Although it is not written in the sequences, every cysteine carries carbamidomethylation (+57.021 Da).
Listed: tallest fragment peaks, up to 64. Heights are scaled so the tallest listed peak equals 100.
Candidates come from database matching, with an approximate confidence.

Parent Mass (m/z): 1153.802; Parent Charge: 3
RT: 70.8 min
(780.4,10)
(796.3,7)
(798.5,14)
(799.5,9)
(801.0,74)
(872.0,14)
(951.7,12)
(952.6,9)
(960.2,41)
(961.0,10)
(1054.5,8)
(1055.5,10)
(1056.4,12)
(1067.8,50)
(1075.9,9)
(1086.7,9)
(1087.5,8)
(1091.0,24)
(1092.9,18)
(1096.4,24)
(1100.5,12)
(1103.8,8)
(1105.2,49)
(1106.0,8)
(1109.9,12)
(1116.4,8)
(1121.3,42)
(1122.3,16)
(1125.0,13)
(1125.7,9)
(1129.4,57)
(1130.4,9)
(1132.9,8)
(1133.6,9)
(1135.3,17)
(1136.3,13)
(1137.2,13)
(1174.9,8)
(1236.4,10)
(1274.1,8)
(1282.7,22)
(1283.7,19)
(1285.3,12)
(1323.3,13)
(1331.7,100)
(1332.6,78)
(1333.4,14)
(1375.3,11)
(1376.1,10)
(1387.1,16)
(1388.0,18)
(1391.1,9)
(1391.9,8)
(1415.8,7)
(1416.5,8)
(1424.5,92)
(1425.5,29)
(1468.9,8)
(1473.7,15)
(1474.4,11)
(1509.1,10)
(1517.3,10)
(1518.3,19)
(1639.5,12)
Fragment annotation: 1331.7 = y23^2, 1517.3 = y27^2, 1116.4 = y30^3 +ALE, 798.5 = b8, 1105.2 = y20-H3PO4^2, 1274.1 = y22-H2O^2, 1375.3 = y25-H3PO4^2, 780.4 = b8-H2O, 1282.7 = y23-H3PO4^2 or y22^2, 1424.5 = y25^2 or y26-H3PO4^2, 1473.7 = y26^2 or b27^2, 1121.3 = prec-H3PO4^3, 799.5 = b8 13C
Candidates: {"IALESVGQPEEQM(+15.99)ESGNCSGGDDDWTHLSS(+79.97)K": "unlikely, 20%", "IALESVGQPEEQM(+15.99)ESGNCSGGDDDWTHLS(+79.97)SK": "unlikely, 20%", "IALESVGQPEEQM(+15.99)ESGNCS(+79.97)GGDDDWTHLSSK": "unlikely, 20%", "IALESVGQPEEQM(+15.99)ES(+79.97)GNCSGGDDDWTHLSSK": "unlikely, 15%"}
Positional isomers that this scan does not fully resolve.

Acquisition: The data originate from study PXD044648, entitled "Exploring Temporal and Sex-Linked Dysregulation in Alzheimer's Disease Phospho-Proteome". The material is from Mus musculus. Sample conditions: material: hippocampus; time: 9 months of age; extract: TiO2-enriched phosphopeptides. enzyme=trypsin. Data were collected with CID fragmentation on LTQ Orbitrap Elite. MS2 resolution: low (0.5 m/z tolerance).